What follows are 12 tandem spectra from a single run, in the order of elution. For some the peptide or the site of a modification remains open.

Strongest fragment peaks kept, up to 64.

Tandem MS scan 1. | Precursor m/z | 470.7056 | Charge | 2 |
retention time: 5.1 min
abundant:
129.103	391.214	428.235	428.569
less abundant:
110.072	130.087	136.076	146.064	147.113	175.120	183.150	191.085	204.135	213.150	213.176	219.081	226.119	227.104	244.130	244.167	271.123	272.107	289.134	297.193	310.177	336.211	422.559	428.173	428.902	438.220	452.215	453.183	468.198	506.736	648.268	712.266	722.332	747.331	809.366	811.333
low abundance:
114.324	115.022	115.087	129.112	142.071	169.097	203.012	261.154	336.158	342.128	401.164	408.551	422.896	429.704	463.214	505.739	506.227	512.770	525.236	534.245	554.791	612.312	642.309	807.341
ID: MSSTADSNK
Confidence: good
Modifications: none; Theoretical neutral mass: 939.3968 Da; Error: -0.1 ppm; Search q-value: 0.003; Order taken from the database: S3-T4, D6-S7
Assigned peaks:
m/z 129.103: y1-H2O+
m/z 130.087: y1-NH3+
m/z 147.113: y1+
m/z 191.085: a2+
m/z 219.081: b2+
m/z 244.130: y2-NH3+
m/z 261.154: y2+
m/z 463.214: y4+
m/z 534.245: y5+
m/z 722.332: y7+
m/z 809.366: y8+

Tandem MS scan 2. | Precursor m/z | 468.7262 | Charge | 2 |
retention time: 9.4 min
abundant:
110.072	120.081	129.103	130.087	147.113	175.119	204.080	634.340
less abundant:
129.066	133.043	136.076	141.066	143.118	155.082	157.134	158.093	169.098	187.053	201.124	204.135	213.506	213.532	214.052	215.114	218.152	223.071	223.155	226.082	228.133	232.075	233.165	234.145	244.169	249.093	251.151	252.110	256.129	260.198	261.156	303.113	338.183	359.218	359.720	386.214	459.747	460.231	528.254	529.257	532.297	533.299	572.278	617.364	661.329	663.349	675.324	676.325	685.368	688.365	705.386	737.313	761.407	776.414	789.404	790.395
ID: C[+57.0215]AATALN[+0.9840]SK
Confidence: good
Modifications: carbamidomethylation on C1 and deamidation on N7; Theoretical neutral mass: 935.4382 Da; Error: -0.4 ppm; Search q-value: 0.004; Order taken from the database: A5-N7
Assigned peaks:
m/z 129.103: y1-H2O+
m/z 130.087: y1-NH3+
m/z 133.043: a1+
m/z 147.113: y1+
m/z 204.080: a2+
m/z 232.075: b2+
m/z 234.145: y2+
m/z 303.113: b3+
m/z 533.299: y5+
m/z 634.340: y6+
m/z 705.386: y7+
m/z 776.414: y8+

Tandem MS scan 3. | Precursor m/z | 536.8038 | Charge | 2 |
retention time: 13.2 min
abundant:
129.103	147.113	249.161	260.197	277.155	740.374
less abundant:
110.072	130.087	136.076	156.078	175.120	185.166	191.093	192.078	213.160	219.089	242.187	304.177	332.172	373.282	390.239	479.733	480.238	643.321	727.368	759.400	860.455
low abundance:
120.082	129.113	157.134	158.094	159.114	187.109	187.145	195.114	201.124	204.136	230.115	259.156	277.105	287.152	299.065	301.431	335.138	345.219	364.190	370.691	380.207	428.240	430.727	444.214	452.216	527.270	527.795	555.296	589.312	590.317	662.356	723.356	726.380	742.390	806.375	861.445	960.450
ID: VITPSVSQGGK
Confidence: firm
Modifications: none; Theoretical neutral mass: 1071.5924 Da; Error: +0.6 ppm; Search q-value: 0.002; Order taken from the database: V1-I2, S5-G9
Assigned peaks:
m/z 129.103: y1-H2O+
m/z 130.087: y1-NH3+
m/z 147.113: y1+
m/z 185.166: a2+
m/z 187.109: y2-NH3+
m/z 204.136: y2+
m/z 213.160: b2+
m/z 230.115: y5-NH3++
m/z 380.207: y8++
m/z 430.727: y9++
m/z 527.795: precursor-H2O++
m/z 662.356: y7+
m/z 742.390: y8-NH3+
m/z 759.400: y8+
m/z 860.455: y9+

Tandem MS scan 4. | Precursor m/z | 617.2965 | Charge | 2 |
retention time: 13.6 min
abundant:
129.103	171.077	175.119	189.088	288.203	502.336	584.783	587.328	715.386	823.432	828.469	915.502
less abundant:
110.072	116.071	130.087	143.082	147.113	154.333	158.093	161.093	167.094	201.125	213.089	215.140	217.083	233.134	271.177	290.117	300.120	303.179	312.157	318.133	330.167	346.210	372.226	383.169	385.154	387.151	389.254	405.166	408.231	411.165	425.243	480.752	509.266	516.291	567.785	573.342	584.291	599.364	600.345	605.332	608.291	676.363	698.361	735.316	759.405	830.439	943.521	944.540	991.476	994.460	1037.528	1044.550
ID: SEGHFASETIR
Confidence: firm
Modifications: none; Theoretical neutral mass: 1232.5786 Da; Error: -0.1 ppm; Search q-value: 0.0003; Order taken from the database: S1-E2, S7-E8
Assigned peaks:
m/z 110.072: imm(H)
m/z 158.093: y1-NH3+
m/z 175.119: y1+
m/z 189.088: a2+
m/z 217.083: b2+
m/z 271.177: y2-NH3+
m/z 288.203: y2+
m/z 300.120: int(SET-H2O)
m/z 318.133: int(SET)
m/z 330.167: y6-NH3++
m/z 372.226: y3-NH3+
m/z 383.169: a4+
m/z 389.254: y3+
m/z 411.165: b4+
m/z 480.752: y8++
m/z 509.266: y9++
m/z 587.328: y5-H2O+
m/z 605.332: y5+
m/z 608.291: precursor-H2O++
m/z 676.363: y6+
m/z 823.432: y7+

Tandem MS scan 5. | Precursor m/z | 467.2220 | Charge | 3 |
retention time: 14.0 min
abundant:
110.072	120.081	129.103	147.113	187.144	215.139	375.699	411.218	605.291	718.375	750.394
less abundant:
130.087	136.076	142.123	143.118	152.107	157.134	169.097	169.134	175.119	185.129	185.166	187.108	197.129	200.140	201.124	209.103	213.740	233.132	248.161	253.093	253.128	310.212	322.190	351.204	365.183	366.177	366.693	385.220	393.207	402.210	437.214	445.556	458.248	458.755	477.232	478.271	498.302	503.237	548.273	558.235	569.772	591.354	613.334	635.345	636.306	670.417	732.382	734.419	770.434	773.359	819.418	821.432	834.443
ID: M[+15.9949]IDHIHTC[+57.0215]LDK picked at isotope +1
Confidence: tentative
Runners-up: VERYC[+57.0215]RHHDK, speculative
The evidence is split between these peptides.
Assigned peaks under the best match:
m/z 110.072: imm(H)
m/z 129.103: y1-H2O+
m/z 130.087: y1-NH3+
m/z 147.113: y1+
m/z 197.129: b2-CH4SO+
m/z 233.132: a2+
m/z 445.556: precursor-CH4SO+++
m/z 569.772: y9++
m/z 636.306: y5+
m/z 773.359: y6+

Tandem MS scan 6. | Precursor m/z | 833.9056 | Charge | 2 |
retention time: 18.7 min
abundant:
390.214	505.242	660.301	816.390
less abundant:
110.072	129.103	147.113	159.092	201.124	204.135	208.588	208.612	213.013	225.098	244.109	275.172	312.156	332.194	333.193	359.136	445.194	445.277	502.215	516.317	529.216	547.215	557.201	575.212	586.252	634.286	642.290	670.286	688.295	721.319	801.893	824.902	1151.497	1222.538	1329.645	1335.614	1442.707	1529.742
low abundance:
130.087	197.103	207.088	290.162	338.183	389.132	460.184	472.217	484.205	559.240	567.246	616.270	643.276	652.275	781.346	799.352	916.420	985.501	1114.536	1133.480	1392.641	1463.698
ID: HSLSQEEN[-17.0265]GSVAIGAGK
Confidence: fair
Assigned peaks:
m/z 110.072: imm(H)
m/z 129.103: y1-H2O+
m/z 130.087: y1-NH3+
m/z 147.113: y1+
m/z 197.103: a2+
m/z 204.135: y2+
m/z 207.088: b2-H2O+
m/z 225.098: b2+
m/z 275.172: y3+
m/z 332.194: y4+
m/z 338.183: b3+
m/z 445.277: y5+
m/z 516.317: y6+
m/z 567.246: b11-H2O++
m/z 824.902: precursor-H2O++
m/z 985.501: y11+
m/z 1114.536: y12+
m/z 1133.480: b11-H2O+
m/z 1151.497: b11+
m/z 1222.538: b12+
m/z 1329.645: y14+
m/z 1335.614: b13+
m/z 1392.641: b14+
m/z 1442.707: y15+
m/z 1463.698: b15+
m/z 1529.742: y16+

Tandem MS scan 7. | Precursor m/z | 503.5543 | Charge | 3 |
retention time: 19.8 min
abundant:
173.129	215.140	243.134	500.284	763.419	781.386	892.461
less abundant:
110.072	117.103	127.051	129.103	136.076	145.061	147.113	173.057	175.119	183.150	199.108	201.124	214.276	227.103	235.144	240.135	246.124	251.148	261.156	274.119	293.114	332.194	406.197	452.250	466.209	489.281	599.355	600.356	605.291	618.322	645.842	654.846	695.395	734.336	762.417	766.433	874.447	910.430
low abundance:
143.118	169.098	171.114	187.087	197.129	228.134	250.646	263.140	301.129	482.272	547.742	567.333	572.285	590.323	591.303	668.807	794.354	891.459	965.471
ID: GDEIYHFN[+0.9840]M[+15.9949]HTK
Confidence: tentative
Assigned peaks:
m/z 110.072: imm(H)
m/z 129.103: y1-H2O+
m/z 136.076: imm(Y)
m/z 145.061: a2+
m/z 147.113: y1+
m/z 173.057: b2+
m/z 466.209: y7++
m/z 547.742: y8++
m/z 668.807: y10++
m/z 794.354: y6+

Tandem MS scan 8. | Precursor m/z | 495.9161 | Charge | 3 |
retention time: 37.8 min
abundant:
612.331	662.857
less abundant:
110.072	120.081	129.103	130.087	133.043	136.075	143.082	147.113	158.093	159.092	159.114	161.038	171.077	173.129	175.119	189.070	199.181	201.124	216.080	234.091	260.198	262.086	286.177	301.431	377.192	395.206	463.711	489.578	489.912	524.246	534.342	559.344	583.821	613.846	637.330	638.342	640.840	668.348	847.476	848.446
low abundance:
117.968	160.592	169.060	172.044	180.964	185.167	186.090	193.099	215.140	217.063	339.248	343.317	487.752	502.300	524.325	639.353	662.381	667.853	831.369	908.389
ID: C[+57.0215]TGYRPILEGYR picked at isotope +1
Confidence: firm
Modifications: carbamidomethylation on C1; Theoretical neutral mass: 1483.7242 Da; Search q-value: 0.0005; Order taken from the database: Y4-R5, P6-I7, G10-Y11
Assigned peaks:
m/z 133.043: a1+
m/z 136.075: imm(Y)
m/z 158.093: y1-NH3+
m/z 175.119: y1+
m/z 234.091: a2+
m/z 262.086: b2+
m/z 377.192: y3-H2O+
m/z 395.206: y3+
m/z 489.578: precursor-H2O+++
m/z 489.912: precursor-NH3+++
m/z 524.246: y4+
m/z 583.821: y9++
m/z 612.331: y10++
m/z 637.330: y5+
m/z 662.857: y11++
m/z 847.476: y7+

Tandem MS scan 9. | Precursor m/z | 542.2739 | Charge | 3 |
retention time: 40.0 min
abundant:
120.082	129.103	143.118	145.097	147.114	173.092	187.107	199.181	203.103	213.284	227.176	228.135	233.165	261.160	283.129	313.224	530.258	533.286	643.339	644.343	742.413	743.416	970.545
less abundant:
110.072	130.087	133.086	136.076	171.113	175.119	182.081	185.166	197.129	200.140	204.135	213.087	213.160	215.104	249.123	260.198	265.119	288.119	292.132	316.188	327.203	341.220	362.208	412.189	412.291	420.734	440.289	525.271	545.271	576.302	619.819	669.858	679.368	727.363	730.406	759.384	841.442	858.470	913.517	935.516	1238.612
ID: TADVSSEEDFKGVLK
Confidence: good
Modifications: none; Theoretical neutral mass: 1623.7992 Da; Error: +0.4 ppm; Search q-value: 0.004; Order taken from the database: T1-A2, S6-E7, E8-V13
Assigned peaks:
m/z 120.082: imm(F)
m/z 129.103: y1-H2O+
m/z 130.087: y1-NH3+
m/z 145.097: a2+
m/z 147.114: y1+
m/z 173.092: b2+
m/z 260.198: y2+
m/z 288.119: b3+
m/z 576.302: y10++
m/z 619.819: y11++
m/z 935.516: y8+

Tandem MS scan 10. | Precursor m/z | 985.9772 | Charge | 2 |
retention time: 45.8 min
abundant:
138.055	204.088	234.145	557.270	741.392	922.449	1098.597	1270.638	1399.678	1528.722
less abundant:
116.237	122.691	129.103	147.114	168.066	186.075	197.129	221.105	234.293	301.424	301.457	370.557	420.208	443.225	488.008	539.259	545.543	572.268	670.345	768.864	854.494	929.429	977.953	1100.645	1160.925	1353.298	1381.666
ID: ISNQEED[+57.0215]PFIAIHADSK
Confidence: fair
Runners-up: ISNQEE[+57.0215]DPFIAIHADSK, speculative
The site of the modification is ambiguous.
Assigned peaks under the best match:
m/z 129.103: y1-H2O+
m/z 147.114: y1+
m/z 234.145: y2+
m/z 420.208: y4+
m/z 443.225: b4+
m/z 539.259: y5-H2O+
m/z 557.270: y5+
m/z 572.268: b5+
m/z 670.345: y6+
m/z 741.392: y7+
m/z 929.429: y16++
m/z 1098.597: y10+
m/z 1270.638: y11+
m/z 1381.666: y12-H2O+
m/z 1399.678: y12+
m/z 1528.722: y13+

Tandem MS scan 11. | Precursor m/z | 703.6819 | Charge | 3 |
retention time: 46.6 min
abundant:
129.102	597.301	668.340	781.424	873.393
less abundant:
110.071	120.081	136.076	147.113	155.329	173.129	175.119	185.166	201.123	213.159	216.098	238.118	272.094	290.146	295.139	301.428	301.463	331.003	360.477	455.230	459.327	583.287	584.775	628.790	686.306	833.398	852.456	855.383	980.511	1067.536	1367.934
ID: LSSADN[+0.9840]GVGAPASGAALAGTYTR picked at isotope +1
Confidence: good
Modifications: deamidation on N6; Theoretical neutral mass: 2107.0182 Da; Order taken from the database: L1-S2, S3-A10, P11-A12, G14-A15, G19-T22
Assigned peaks:
m/z 136.076: imm(Y)
m/z 173.129: a2+
m/z 175.119: y1+
m/z 201.123: b2+
m/z 216.098: int(ASG)
m/z 290.146: y5-H2O++
m/z 597.301: y5+
m/z 668.340: y6+
m/z 781.424: y7+
m/z 852.456: y8+
m/z 855.383: b10-H2O+
m/z 873.393: b10+
m/z 980.511: y10+
m/z 1067.536: y11+

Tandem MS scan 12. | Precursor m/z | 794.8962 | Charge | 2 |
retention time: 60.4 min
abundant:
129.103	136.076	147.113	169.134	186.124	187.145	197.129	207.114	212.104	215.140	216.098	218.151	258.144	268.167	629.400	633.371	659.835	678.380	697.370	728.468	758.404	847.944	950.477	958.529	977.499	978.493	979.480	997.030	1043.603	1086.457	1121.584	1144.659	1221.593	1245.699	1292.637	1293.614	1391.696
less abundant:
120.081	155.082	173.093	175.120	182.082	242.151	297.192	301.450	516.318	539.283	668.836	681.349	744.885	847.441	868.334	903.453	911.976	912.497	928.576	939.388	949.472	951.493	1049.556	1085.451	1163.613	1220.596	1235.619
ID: KATSELQSLYNTAY
Confidence: good
Modifications: none; Theoretical neutral mass: 1587.7781 Da; Error: -0.1 ppm; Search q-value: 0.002; Order taken from the database: K1-Q7, S8-L9
Assigned peaks:
m/z 136.076: imm(Y)
m/z 182.082: y1+
m/z 659.835: b12-H2O++
m/z 668.836: b12++
m/z 758.404: b7+
m/z 958.529: b9+
m/z 1121.584: b10+
m/z 1235.619: b11+

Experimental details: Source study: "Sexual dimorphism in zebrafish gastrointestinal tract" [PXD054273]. organism=Danio rerio. Digestion was done with trypsin. The measurements used Q Exactive HF as the mass spectrometer and HCD for fragmentation.